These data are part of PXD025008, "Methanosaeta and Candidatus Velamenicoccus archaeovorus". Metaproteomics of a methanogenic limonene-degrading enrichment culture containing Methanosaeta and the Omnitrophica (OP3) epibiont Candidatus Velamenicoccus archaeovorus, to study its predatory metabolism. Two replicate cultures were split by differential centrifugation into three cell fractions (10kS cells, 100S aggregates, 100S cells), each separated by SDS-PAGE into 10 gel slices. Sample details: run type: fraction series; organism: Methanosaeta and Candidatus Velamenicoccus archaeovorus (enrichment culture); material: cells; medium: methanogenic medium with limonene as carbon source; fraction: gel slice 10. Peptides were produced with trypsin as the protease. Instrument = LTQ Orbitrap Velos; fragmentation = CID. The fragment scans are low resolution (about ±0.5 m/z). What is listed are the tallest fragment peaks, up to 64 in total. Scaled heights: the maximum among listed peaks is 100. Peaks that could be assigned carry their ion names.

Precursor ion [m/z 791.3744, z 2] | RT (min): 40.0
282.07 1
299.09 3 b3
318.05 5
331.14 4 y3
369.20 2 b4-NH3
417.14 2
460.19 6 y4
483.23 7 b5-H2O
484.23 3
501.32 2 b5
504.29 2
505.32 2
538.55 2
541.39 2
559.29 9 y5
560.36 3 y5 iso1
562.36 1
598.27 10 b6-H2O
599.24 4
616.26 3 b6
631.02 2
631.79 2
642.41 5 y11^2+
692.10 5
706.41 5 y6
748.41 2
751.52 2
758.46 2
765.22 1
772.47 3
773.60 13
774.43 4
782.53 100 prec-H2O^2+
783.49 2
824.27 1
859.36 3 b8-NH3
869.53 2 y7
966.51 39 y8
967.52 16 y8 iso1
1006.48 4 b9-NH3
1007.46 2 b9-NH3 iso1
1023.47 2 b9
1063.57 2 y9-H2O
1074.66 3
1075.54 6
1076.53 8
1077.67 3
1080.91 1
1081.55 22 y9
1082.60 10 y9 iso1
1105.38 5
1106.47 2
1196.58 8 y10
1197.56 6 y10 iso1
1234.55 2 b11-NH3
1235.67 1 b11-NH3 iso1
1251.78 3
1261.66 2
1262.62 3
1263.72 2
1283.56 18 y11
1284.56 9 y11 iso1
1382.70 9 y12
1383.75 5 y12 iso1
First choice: QAVSDDPYFVESPK
How sure: almost certain, 99%
Chemical formula: C71H104N16O25 | Precursor error: -1.0 ppm | Share of listed intensity explained: 76% | Backbone bonds with an ion: 10 of 13 | Neutral mass: 1580.734 Da | Residues whose order the peaks leave open: Q1-A2, S12-K14